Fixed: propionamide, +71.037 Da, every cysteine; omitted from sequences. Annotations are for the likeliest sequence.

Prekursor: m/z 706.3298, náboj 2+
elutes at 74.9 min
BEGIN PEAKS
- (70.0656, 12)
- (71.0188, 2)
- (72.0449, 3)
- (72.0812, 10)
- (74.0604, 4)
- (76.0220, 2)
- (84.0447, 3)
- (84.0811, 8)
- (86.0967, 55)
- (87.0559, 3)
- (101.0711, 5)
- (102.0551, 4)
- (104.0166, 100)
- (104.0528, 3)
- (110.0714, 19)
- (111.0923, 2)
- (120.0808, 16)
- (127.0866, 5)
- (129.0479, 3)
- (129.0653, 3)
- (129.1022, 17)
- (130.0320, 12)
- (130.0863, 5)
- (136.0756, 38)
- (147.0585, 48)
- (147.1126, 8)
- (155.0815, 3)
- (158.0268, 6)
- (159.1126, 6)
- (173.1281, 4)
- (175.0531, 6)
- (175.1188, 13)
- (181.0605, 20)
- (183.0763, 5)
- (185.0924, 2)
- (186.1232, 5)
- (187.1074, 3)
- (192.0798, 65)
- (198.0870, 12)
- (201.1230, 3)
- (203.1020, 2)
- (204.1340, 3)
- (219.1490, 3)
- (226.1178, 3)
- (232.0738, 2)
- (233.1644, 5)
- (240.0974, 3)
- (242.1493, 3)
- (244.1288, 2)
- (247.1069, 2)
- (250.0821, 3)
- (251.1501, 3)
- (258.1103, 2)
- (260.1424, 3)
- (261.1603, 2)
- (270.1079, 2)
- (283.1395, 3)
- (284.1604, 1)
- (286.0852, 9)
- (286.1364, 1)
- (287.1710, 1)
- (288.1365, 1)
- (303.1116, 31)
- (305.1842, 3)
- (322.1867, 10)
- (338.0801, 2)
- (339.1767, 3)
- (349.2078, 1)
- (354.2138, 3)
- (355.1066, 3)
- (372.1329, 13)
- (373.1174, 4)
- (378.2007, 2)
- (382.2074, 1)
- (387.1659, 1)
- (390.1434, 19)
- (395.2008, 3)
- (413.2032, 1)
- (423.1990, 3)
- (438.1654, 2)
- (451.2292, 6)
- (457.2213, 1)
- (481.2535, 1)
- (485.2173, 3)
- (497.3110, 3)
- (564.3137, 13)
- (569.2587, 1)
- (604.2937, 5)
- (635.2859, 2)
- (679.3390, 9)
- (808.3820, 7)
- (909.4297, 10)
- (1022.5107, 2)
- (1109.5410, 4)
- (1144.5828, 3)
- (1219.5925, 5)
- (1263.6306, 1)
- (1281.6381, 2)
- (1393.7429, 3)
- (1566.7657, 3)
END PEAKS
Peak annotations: y1 +R 175.1188, y2 +F 322.1867, y3 +E 451.2292, y4 +L 564.3137, y5 +D 679.3390, y6 +E 808.3820, y7 +T 909.4297, y8 +L 1022.5107, y9 +S 1109.5410, b2 +CQ 303.1116, b3 +S 390.1434, y10-H2O 1219.5925, b2-NH3 286.0852, b3-H2O 372.1329, b3-NH3 373.1174, b4-H2O 485.2173, a1 147.0585, imm T 74.0604, imm E-H2O 84.0447, imm L/I 86.0967, imm Q 101.0711, imm E 102.0551, imm F 120.0808
Leading candidate: CQSLTEDLEFR (prob. 99%)
Modifications: only the fixed ones; Formula: C59H94N16O22S; Calculated monoisotopic mass: 1410.6449 Da; Precursor mass error: +0.1 ppm; Share of listed intensity explained: 37%; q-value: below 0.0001; Source protein: Lamin-B1 (LMNB1, P20700); Protein positions: 198-208

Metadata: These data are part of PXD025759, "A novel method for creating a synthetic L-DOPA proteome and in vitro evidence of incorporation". The biological material was derived from Homo sapiens. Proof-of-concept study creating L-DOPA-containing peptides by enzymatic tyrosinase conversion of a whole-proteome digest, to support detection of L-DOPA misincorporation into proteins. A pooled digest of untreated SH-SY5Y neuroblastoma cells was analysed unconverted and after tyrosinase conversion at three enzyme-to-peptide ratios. The sample: strain: SH-SY5Y; material: cell lysate tryptic digest (pooled, untreated cells); treatment: none (unconverted control digest); dose: none. Digestion enzyme: trypsin. Note that the instrument was Q Exactive.